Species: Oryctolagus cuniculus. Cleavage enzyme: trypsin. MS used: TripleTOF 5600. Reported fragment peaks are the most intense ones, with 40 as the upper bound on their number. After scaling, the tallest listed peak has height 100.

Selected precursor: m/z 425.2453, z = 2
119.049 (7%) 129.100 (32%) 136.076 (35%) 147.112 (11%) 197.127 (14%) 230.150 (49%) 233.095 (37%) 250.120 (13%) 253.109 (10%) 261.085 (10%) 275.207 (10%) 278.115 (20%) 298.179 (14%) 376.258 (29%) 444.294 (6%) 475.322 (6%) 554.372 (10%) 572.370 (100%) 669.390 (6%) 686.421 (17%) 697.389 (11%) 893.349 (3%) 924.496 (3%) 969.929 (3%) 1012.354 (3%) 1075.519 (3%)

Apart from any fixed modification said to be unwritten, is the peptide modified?
No modifications to list.

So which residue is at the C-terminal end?
Lysine, written K.

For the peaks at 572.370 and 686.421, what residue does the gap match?
It works out to 114.051, which fits asparagine (N) (residue mass 114.043).

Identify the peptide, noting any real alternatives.
YNPVTKK
Estimated confidence: 0.99

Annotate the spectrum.
129.100 is y1-H2O | 136.076 is imm Y | 147.112 is y1 | 197.127 is int PV | 230.150 is int TK | 250.120 is a2 | 261.085 is b2-NH3 | 275.207 is y2 | 278.115 is b2 | 376.258 is y3 | 475.322 is y4 | 554.372 is y5-H2O | 572.370 is y5 | 669.390 is y6-NH3 | 686.421 is y6

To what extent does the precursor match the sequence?
The error is +0.5 ppm relative to the theoretical m/z of 425.2451.